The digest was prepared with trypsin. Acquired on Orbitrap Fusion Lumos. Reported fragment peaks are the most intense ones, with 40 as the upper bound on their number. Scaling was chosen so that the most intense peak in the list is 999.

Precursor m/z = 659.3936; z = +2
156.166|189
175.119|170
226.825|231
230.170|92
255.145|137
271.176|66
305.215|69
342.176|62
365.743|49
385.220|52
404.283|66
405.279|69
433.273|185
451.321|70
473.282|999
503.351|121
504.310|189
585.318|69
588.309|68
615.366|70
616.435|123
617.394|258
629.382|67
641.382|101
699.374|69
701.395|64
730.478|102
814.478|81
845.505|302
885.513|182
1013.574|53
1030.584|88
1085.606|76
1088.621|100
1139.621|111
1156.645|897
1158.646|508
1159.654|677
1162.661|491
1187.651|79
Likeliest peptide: (tmtpro)-QALIDANLR (99%)
Mods: a TMTpro tag on the N-terminus
Chemical formula: C51[13C]7H101N15[15N]2O17
Theoretical neutral mass: 1316.7737 Da
Explained intensity: 39%
Measured neutral mass: 1316.773 Da
Fragment assignments:
175.119 → y1
473.282 → y4
588.309 → y5
701.395 → y6
814.478 → y7
885.513 → y8
433.273 → b1
504.310 → b2
617.394 → b3
730.478 → b4
845.505 → b5
1030.584 → b7
271.176 → y2-NH3
385.220 → y3-NH3
405.279 → a1
305.215 → cleaved tag